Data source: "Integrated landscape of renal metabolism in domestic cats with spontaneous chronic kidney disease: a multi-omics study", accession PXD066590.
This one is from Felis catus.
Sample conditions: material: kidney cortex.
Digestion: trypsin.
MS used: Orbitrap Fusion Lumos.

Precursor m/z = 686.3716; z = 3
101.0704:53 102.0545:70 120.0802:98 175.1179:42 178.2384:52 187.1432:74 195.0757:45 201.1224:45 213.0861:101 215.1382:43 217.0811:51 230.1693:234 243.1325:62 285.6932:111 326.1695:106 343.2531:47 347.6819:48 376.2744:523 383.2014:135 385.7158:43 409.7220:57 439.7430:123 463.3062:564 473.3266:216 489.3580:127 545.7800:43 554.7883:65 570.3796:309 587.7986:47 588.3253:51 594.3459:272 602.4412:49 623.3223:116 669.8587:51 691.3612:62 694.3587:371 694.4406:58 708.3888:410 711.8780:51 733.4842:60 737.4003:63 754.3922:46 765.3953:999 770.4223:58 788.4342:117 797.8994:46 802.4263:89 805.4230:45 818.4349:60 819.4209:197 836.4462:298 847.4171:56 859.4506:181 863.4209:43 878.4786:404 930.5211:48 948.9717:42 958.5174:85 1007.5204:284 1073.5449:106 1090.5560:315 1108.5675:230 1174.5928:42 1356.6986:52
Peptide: [TMT6plex]-TYEAALETIQNMSK[TMT6plex]
Est. probability: 0.99
Next best: nothing close
Chemical formula: C84[13C]8H151N19[15N]2O29S; Monoisotopic mass: 2056.0916 Da; Explained intensity: 64%; Backbone bonds with an ion: 11 of 13; Protein: PCI domain-containing protein (PSMD11, A0ABI7XZ17); Species: Felis catus; Precursor neutral mass: 2056.093 Da; Order not fixed by the main ion series: T1-E3
Peak annotations: y1 (376.2744); y2 (463.3062); y3 (594.3459); y4 (708.3888); y5 (836.4462); b3 (623.3223); b4 (694.3587); b5 (765.3953); b6 (878.4786); b7 (1007.5204); b8 (1108.5675); y4-NH3 (691.3612); y5-H2O (818.4349); y5-NH3 (819.4209); y5-H2O²⁺ (409.7220); b8-H2O (1090.5560); a5 (737.4003); int(TI-CO) (187.1432); int(TI) (215.1382); int(LE) (243.1325); immonium Q (101.0704); immonium E (102.0545); whole tag (230.1693)
Probable co-eluting peptide: [TMT6plex]-ILC[Carbamidomethyl]GEGVDTLSLPPK[TMT6plex] (3+, m/z 686.40): y2 (473.3266); y3 (570.3796); b5 (802.4263); b6 (859.4506); b7 (958.5174); b8 (1073.5449); b9 (1174.5928)